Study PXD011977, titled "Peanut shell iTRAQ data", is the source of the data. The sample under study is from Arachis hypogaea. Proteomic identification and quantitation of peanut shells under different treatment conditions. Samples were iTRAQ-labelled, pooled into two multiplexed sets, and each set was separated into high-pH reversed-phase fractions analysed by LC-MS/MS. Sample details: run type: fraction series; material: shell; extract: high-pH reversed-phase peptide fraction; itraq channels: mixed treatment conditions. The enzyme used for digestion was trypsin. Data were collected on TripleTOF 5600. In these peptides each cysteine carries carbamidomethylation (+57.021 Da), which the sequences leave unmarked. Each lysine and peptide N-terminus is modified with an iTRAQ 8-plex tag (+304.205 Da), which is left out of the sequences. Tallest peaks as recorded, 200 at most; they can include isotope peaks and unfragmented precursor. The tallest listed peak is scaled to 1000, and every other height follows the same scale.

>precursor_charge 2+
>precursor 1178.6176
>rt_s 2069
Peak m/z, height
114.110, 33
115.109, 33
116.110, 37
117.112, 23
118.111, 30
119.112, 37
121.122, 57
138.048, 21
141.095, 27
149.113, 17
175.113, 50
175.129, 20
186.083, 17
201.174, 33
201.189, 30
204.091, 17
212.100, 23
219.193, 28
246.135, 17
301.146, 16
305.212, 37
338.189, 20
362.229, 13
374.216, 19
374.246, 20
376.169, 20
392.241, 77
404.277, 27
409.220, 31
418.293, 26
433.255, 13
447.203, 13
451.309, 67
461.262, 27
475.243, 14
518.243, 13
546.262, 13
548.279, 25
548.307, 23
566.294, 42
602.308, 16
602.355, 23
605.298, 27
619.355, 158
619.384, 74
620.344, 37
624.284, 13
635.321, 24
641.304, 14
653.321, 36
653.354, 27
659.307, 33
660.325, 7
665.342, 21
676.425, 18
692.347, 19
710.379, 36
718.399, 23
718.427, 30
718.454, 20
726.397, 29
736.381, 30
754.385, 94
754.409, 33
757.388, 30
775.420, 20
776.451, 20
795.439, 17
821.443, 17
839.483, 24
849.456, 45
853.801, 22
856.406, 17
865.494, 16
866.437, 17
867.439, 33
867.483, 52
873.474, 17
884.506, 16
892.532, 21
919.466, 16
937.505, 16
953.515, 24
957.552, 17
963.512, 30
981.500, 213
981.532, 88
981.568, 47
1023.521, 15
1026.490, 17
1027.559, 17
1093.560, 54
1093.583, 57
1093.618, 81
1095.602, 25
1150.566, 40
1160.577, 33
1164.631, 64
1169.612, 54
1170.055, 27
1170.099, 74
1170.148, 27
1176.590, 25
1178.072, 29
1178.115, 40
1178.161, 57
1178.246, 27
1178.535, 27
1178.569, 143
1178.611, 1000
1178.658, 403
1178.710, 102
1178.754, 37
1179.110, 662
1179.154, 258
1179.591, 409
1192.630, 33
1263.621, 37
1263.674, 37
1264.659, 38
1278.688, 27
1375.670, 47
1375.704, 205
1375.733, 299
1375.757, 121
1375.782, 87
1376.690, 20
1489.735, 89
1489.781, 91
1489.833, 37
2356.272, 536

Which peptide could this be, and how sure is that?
{"SSSSTLNPNAPMFVPLAYR": "99%"}

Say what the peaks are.
338.189 y2 | 409.220 y3 | 619.355 y5 | 718.427 y6 | 865.494 y7 | 1093.583 y9 | 1164.631 y10 | 1278.688 y11 | 1375.733 y12 | 1489.781 y13 | 392.241 b1 | 653.354 b4 | 754.385 b5 | 867.483 b6 | 981.500 b7 | 1192.630 b9 | 1263.674 b10 | 461.262 b2-H2O | 548.307 b3-H2O | 635.321 b4-H2O | 736.381 b5-H2O | 849.456 b6-H2O | 963.512 b7-H2O | 726.397 a5 | 839.483 a6 | 1169.612 precursor-H2O(2+) | 1170.099 precursor-NH3(2+) | 376.169 internal-PMF | 305.212 cleaved tag | 114.110 reporter | 115.109 reporter | 116.110 reporter | 117.112 reporter | 118.111 reporter | 119.112 reporter | 121.122 reporter

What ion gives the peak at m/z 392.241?
m/z 392.241 is identified as b1, representing the first residue (S), charge 1+.

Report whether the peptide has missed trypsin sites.
It has none.

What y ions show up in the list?
y2, y3, y5, y6, y7, y9, y10, y11, y12 and y13.